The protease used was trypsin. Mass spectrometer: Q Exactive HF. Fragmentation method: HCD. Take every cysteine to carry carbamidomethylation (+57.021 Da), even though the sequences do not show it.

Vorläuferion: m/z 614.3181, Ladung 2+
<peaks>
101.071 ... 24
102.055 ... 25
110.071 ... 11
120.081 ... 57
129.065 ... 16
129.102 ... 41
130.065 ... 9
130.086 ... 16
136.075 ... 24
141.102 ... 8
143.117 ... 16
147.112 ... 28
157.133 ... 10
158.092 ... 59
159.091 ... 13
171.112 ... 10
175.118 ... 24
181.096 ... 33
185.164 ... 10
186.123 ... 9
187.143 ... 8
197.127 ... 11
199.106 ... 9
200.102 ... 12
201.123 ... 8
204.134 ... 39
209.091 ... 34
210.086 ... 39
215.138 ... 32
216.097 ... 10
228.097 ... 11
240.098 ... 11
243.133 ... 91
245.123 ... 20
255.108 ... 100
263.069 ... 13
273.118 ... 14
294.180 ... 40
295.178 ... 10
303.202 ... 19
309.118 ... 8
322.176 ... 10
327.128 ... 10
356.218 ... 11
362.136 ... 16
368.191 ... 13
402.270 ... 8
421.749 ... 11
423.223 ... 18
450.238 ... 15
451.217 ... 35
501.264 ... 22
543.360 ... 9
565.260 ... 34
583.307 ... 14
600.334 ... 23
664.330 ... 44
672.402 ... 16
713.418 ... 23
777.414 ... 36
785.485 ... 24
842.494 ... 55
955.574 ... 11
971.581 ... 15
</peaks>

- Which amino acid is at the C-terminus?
  K (lysine).

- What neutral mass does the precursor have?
  Multiplying (m/z − 1.00728) by 2 gives a neutral mass of 1226.622 Da.

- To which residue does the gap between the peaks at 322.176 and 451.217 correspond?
  The observed gap, 129.041, agrees with the residue mass of glutamate (E), 129.043.

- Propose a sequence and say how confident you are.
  {"(pyro)-QPLELVDM(ox)VGK": 0.99}

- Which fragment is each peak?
  147.112,y1
204.134,y2
303.202,y3
450.238,y4
565.260,y5
664.330,y6
777.414,y7
209.091,b2
322.176,b3
451.217,b4
129.102,y1-18
130.086,y1-17
186.123,y2-18
600.334,y6-64
713.418,y7-64
501.264,y9-18^2+
181.096,a2
294.180,a3
423.223,a4
356.218,int(LEL)
362.136,int(VDM(ox))
101.071,Q immonium
102.055,E immonium

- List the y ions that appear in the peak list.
  y1, y2, y3, y4, y5, y6 and y7.

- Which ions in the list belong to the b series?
  b2, b3 and b4.

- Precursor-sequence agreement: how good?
  The computed m/z is 614.3181; the error is therefore 0.0 ppm.

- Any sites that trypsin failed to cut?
  None were missed.